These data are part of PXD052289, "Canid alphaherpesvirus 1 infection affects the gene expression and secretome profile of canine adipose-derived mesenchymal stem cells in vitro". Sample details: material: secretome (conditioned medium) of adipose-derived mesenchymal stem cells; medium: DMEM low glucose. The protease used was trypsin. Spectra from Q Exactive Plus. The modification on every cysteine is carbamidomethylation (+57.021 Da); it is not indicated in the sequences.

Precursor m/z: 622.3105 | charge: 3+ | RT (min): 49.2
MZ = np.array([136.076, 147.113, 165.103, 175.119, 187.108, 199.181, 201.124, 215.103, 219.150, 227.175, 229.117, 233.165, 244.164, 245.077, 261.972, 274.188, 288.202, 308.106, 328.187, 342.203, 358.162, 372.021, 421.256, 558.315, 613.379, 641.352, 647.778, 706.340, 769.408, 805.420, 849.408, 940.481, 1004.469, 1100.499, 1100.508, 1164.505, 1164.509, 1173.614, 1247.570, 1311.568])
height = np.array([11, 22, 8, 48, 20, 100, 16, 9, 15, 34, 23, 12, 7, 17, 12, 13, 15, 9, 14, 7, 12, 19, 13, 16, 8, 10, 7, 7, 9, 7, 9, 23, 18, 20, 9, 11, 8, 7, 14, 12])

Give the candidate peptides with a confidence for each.
LILDVFCGNQM[Oxidation]HFVR
Confidence: 0.99
Could also be: none in contention

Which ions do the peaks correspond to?
199.181 a2+, 175.119 y1+, 227.175 b2+, 229.117 int(LD), 940.481 y8-CH4SO+, 187.108 int(DV-CO), 1004.469 y8+, 558.315 y4+, 201.124 int(LD-CO), 328.187 int(LDV), 1247.570 y10-CH4SO+, 421.256 y3+, 274.188 y2+, 1311.568 y10+, 1164.505 y9+, 641.352 y5-CH4SO+, 1100.508 y9-CH4SO+, 215.103 int(DV), 769.408 y6-CH4SO+, 308.106 int(FC), 342.203 int(ILD), 647.778 y10-NH3++

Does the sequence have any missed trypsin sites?
Missed sites: 0.

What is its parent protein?
Glucose-6-phosphate 1-dehydrogenase (G6PD, A0A8I3Q7C5), residues 480 to 494; number of other genes with the same peptide: 5.

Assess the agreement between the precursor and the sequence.
The calculated m/z equals 622.3114; accordingly, the error equals -1.5 ppm.

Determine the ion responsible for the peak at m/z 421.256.
The signal at m/z 421.256 corresponds to y3+, namely the last 3 residues (FVR), charge 1+.